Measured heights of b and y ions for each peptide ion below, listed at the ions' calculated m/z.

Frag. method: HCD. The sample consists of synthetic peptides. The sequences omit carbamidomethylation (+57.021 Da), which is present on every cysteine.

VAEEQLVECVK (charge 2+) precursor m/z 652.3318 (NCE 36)
```text
1) (147.113, 30) <y1>
2) (171.113, 98) <b2>
3) (246.181, 21) <y2>
4) (300.155, 26) <b3>
5) (406.212, 68) <y3>
6) (535.254, 100) <y4>
7) (634.323, 86) <y5>
8) (747.407, 62) <y6>
9) (875.466, 24) <y7>
10) (1004.508, 30) <y8>
11) (1133.551, 25) <y9>
12) (1204.588, 12) <y10>
```

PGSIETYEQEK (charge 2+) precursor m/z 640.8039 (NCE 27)
```text
1) (147.113, 17) <y1>
2) (155.081, 48) <b2>
3) (242.114, 60) <b3>
4) (276.155, 14) <y2>
5) (355.198, 30) <b4>
6) (404.214, 17) <y3>
7) (484.240, 36) <b5>
8) (520.251, 1) <y8²⁺>
9) (533.257, 20) <y4>
10) (563.767, 1) <y9²⁺>
11) (585.288, 10) <b6>
12) (696.320, 34) <y5>
13) (748.351, 6) <b7>
14) (797.368, 73) <y6>
15) (877.394, 8) <b8>
16) (926.410, 100) <y7>
17) (1005.452, 6) <b9>
18) (1039.494, 27) <y8>
19) (1126.526, 43) <y9>
20) (1134.495, 10) <b10>
21) (1183.548, 66) <y10>
```

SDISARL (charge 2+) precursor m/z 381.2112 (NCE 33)
```text
1) (203.066, 17) <b2>
2) (288.203, 3) <y2>
3) (359.240, 12) <y3>
4) (446.272, 100) <y4>
5) (559.356, 39) <y5>
6) (674.383, 8) <y6>
```

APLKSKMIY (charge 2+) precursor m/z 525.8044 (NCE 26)
```text
1) (169.097, 17) <b2>
2) (182.081, 21) <y1>
3) (282.181, 9) <b3>
4) (295.165, 14) <y2>
5) (378.725, 4) <b7²⁺>
6) (410.276, 5) <b4>
7) (426.206, 2) <y3>
8) (435.267, 100) <b8²⁺>
9) (441.760, 8) <y7²⁺>
10) (490.286, 90) <y8²⁺>
11) (497.308, 2) <b5>
12) (554.301, 2) <y4>
13) (625.403, 9) <b6>
14) (641.333, 16) <y5>
15) (756.444, 22) <b7>
16) (769.428, 23) <y6>
17) (869.528, 24) <b8>
18) (882.512, 26) <y7>
19) (979.565, 4) <y8>
```

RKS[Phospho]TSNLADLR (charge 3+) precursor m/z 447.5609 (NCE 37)
```text
1) (175.119, 21) <y1>
2) (285.203, 7) <b2>
3) (288.203, 100) <y2>
4) (377.666, 1) <b6²⁺>
5) (403.230, 16) <y3>
6) (474.267, 25) <y4>
7) (587.351, 12) <y5>
8) (701.394, 5) <y6>
9) (754.324, 2) <b6>
```

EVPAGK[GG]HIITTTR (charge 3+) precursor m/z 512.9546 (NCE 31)
```text
1) (175.119, 2) <y1>
2) (229.118, 7) <b2>
3) (276.167, 1) <y2>
4) (377.214, 3) <y3>
5) (421.248, 2) <y7²⁺>
6) (478.262, 18) <y4>
7) (542.317, 3) <y8²⁺>
8) (570.828, 18) <y9²⁺>
9) (591.346, 21) <y5>
10) (606.346, 22) <y10²⁺>
11) (654.873, 100) <y11²⁺>
12) (704.430, 8) <y6>
13) (841.489, 8) <y7>
```

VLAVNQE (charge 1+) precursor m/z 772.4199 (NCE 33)
```text
1) (213.160, 61) <b2>
2) (276.119, 18) <y2>
3) (284.197, 100) <b3>
4) (383.265, 9) <b4>
5) (390.162, 31) <y3>
6) (489.230, 3) <y4>
7) (497.308, 4) <b5>
8) (625.367, 4) <b6>
```

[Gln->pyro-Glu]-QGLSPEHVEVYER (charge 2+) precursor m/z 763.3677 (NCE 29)
```text
1) (175.119, 21) <y1>
2) (282.145, 10) <b3>
3) (304.162, 7) <y2>
4) (369.177, 18) <b4>
5) (466.230, 49) <b5>
6) (467.225, 21) <y3>
7) (530.757, 4) <y8²⁺>
8) (566.293, 19) <y4>
9) (579.283, 100) <y9²⁺>
10) (595.272, 4) <b6>
11) (622.799, 27) <y10²⁺>
12) (679.341, 2) <y11²⁺>
13) (695.336, 43) <y5>
14) (732.331, 24) <b7>
15) (794.404, 36) <y6>
16) (831.400, 10) <b8>
17) (931.463, 24) <y7>
18) (960.442, 8) <b9>
19) (1059.510, 6) <b10>
20) (1060.506, 10) <y8>
21) (1157.559, 22) <y9>
22) (1222.574, 2) <b11>
23) (1244.591, 1) <y10>
24) (1351.616, 3) <b12>
```

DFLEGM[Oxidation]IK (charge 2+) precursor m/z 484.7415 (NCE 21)
```text
1) (147.113, 3) <y1>
2) (260.197, 2) <y2>
3) (263.103, 74) <b2>
4) (353.694, 22) <y6²⁺>
5) (376.187, 18) <b3>
6) (427.228, 5) <y7²⁺>
7) (464.254, 34) <y4>
8) (505.229, 5) <b4>
9) (593.296, 74) <y5>
10) (706.380, 100) <y6>
```

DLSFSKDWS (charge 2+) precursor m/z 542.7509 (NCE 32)
```text
1) (106.050, 41) <y1>
2) (229.118, 84) <b2>
3) (292.129, 11) <y2>
4) (316.150, 27) <b3>
5) (490.230, 7) <b8²⁺>
6) (535.251, 33) <y4>
7) (622.283, 86) <y5>
8) (769.352, 43) <y6>
9) (793.373, 28) <b7>
10) (856.384, 100) <y7>
11) (979.452, 8) <b8>
```

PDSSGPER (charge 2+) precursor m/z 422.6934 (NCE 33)
```text
1) (175.119, 28) <y1>
2) (213.087, 30) <b2>
3) (300.119, 5) <b3>
4) (401.214, 9) <y3>
5) (458.236, 20) <y4>
6) (545.268, 24) <y5>
7) (632.300, 93) <y6>
8) (747.327, 100) <y7>
```